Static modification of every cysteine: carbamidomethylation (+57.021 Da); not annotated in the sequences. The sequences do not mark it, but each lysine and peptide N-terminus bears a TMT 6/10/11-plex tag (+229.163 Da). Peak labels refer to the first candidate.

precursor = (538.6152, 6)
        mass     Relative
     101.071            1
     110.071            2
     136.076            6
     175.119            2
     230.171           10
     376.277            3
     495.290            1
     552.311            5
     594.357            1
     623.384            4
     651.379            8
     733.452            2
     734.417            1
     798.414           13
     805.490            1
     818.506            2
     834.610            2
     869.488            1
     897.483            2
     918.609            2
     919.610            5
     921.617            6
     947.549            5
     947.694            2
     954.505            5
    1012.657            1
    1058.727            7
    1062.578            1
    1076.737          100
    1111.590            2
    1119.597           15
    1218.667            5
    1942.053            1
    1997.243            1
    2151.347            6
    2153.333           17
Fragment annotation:
101.071 Imm-Q
110.071 Imm-H
136.076 Imm-Y
175.119 y1
230.171 cleaved tag
495.290 b2
552.311 b3
623.384 a4
651.379 b4
734.417 b5-CH4SO
798.414 b5
818.506 y5
869.488 a6
897.483 b6
947.549 y6
954.505 b7
1062.578 y7
1119.597 y8
1218.667 y9
Peptide call: HQGVM[Oxidation]VGM[Oxidation]GQKDSYVGDEAQSKR
Chance of being right: 99%
PTMs: oxidation on M5 and oxidation on M8
Cleavages seen: 12 of 22
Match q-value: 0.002
Neutral mass: 3225.648 Da
Stretches of unproven order: H1-Q2, M8-Y14, A19-K22

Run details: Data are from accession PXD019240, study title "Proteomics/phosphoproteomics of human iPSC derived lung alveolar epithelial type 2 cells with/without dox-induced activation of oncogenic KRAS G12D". The sample was sourced from Homo sapiens. Experimental condition: strain: iPSC line with NKX2-1 GFP and SFTPC tdTomato reporters; material: iPSC-derived alveolar epithelial type 2 cells; genotype: doxycycline-inducible KRAS G12D in AAVS1; extract: whole proteome; tmt mix: doxycycline vs vehicle. The proteins were cleaved with trypsin. Recorded on Q Exactive HF-X. Peaks come from MaxQuant's processed lists, in which most multiply charged fragments are given as 1+.